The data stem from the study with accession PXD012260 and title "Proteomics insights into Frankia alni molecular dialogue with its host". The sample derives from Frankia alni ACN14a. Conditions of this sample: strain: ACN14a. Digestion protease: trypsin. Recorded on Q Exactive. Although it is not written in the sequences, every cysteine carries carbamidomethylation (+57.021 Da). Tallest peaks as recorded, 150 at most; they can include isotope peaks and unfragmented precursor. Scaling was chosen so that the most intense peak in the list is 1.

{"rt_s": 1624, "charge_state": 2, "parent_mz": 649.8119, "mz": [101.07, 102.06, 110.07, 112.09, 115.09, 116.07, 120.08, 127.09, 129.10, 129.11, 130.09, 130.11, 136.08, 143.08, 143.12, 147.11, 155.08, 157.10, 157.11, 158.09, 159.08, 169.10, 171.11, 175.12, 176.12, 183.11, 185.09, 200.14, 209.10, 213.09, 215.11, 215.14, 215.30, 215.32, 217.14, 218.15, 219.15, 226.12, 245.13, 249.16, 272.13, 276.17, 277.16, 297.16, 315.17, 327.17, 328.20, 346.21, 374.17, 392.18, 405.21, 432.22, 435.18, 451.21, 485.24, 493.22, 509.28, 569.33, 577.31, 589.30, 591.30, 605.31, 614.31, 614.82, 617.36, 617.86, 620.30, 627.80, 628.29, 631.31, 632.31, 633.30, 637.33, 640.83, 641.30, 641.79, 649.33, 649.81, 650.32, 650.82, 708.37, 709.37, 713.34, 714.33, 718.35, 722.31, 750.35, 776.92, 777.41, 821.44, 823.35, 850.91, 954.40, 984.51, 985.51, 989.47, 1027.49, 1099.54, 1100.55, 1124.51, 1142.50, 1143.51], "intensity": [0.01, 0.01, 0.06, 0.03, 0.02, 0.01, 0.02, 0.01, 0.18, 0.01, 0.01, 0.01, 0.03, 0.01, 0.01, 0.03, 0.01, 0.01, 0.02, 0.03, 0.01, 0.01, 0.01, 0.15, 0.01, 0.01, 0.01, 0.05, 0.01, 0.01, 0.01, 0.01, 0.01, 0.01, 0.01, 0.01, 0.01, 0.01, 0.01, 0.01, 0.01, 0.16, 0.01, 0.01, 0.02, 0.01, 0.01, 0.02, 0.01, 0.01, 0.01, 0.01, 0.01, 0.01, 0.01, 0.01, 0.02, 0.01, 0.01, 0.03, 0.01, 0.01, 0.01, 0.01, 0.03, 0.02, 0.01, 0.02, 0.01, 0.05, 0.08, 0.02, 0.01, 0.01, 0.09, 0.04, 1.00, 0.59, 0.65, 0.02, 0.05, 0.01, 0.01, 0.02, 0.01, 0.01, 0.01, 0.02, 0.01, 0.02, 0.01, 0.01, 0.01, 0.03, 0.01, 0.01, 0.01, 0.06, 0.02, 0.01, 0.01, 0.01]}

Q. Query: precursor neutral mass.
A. 1297.609 Da, the result of (m/z minus 1.00728) times 2.

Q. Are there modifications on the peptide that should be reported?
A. No.

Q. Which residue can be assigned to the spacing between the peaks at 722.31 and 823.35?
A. The gap comes to 101.04. The residue that fits is threonine (T), residue mass 101.05.

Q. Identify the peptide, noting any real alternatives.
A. RDGYTETMLGR - 99%

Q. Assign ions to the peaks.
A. y1 (175.12), y5 (577.31), y9 (1027.49), y10 (1142.50), b6 (722.31), b7 (823.35), b8 (954.40), b10 (1124.51), y1-H2O (157.11), y1-NH3 (158.09), y2-NH3 (215.11), y3-NH3 (328.20), a1 (129.11), precursor-NH3^2+ (641.30), precursor^2+ (649.81), imm E (102.06), imm R-NH3 (112.09), imm Y (136.08), y1 13C (176.12), precursor-NH3^2+ 13C (641.79), y10 13C (1143.51)
Likely also present: AKDYLAQYGAAK, charge 2, m/z 649.84; its peaks: y1 (147.11), b2 (200.14), y2 (218.15), b3 (315.17), y4 (346.21), y6 (637.33), y7 (708.37), y9 (984.51), y10 (1099.54)